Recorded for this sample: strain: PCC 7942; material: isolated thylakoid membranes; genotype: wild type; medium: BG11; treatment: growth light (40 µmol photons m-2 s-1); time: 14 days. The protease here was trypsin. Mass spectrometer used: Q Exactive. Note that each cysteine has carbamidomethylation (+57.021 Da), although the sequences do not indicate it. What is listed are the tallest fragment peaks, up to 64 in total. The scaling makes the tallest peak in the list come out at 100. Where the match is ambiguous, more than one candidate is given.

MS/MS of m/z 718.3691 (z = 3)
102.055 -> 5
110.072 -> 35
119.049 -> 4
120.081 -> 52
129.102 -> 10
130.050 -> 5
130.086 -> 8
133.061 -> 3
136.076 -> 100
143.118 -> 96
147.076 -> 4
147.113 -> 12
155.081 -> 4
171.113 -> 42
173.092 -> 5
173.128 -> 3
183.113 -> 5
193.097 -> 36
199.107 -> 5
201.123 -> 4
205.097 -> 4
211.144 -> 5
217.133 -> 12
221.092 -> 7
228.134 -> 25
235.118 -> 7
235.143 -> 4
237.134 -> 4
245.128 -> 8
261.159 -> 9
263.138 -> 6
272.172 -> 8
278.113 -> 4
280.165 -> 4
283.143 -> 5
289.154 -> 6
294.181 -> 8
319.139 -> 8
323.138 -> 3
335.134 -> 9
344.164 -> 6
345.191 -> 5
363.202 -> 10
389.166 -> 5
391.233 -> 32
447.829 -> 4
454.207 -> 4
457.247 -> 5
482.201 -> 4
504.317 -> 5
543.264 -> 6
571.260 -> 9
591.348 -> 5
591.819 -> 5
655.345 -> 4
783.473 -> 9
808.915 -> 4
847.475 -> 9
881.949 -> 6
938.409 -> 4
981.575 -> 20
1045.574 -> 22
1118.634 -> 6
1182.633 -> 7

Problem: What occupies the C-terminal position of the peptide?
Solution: K (lysine).

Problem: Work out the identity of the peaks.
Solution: 147.113: y1, 294.181: y2, 391.233: y3, 504.317: y4, 847.475: y7, 1045.574: y9, 1182.633: y10, 591.819: y10²⁺, 171.113: b2, 228.134: b3, 129.102: y1-H2O, 130.086: y1-NH3, 783.473: y7-CH4SO, 981.575: y9-CH4SO, 1118.634: y10-CH4SO, 143.118: a2, 193.097: internal GY-CO, 199.107: internal PT, 205.097: internal FG, 211.144: internal LP, 217.133: internal PF-CO, 221.092: internal GY, 235.118: internal HP, 235.143: internal YV-CO, 237.134: internal VH, 245.128: internal PF, 263.138: internal YV, 278.113: internal NY, 319.139: internal FGN, 335.134: internal GNY, 344.164: internal PVM[Oxidation], 457.247: internal PVM[Oxidation]L, 482.201: internal YFGN, 655.345: internal PTPVM[Oxidation]L, 110.072: immonium H, 120.081: immonium F, 136.076: immonium Y

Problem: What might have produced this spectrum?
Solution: GLGYFGNYVHPTPVM[Oxidation]LPFK
Assignment confidence: secure, 99%

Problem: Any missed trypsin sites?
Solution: Count: 0.

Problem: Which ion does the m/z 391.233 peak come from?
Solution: m/z: 391.233 | Ion: y3 | Description: the last 3 residues (PFK), charge 1+

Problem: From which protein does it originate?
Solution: ATP synthase subunit a (atpB, Q31RF6), residues 154 to 172.